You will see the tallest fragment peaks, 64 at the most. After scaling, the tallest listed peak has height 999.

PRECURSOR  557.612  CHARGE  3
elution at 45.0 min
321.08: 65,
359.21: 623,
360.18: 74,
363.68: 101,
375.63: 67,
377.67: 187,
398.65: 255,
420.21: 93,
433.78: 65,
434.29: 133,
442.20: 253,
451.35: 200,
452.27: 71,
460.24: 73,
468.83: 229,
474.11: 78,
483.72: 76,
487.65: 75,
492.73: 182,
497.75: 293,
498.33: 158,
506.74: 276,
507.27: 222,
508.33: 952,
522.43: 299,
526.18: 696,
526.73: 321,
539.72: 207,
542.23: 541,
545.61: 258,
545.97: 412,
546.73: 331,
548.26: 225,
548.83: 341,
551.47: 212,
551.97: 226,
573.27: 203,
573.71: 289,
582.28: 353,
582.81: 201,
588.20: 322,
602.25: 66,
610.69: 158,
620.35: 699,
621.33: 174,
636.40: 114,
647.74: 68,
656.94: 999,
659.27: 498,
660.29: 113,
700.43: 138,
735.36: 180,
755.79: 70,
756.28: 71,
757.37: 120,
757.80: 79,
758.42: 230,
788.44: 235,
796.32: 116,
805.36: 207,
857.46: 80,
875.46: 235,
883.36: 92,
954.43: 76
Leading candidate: [+304.2071]-WEPASHANDSPR (0.99)
Molecular formula: C66[13C]7H108N20[15N]2O23
Monoisotopic mass: 1669.8133 Da
Share of listed intensity explained: 46%
Bonds covered: 9 of 11
Protein match: Uncharacterized protein (KY5_6476c, A0A291QJ32)
Position in protein: 95-106
Species: Streptomyces formicae
Precursor neutral mass: 1669.814 Da
Assigned peaks: y3 = 359.21; y4 = 474.11; y5 = 588.20; y6 = 659.27; y7 = 796.32; y7 2+ = 398.65; y8 = 883.36; y8 2+ = 442.20; y9 = 954.43; y10 2+ = 526.18; b2 = 620.35; b4 = 788.44; b5 = 875.46; b6 2+ = 506.74; b7 2+ = 542.23; b9 2+ = 656.94; b10 2+ = 700.43; b2-H2O = 602.25; b5-H2O = 857.46; b6-H2O 2+ = 497.75; y3 M+1 = 360.18; b2 M+1 = 621.33; y6 M+1 = 660.29

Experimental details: Sample origin: Streptomyces formicae. Sample conditions: material: whole-cell biomass; medium: SFM agar; time: 5 days growth. Digestion of the proteins employed trypsin. Instrument = Orbitrap Eclipse; fragmentation = CID. Fragment tolerance: 0.5 m/z.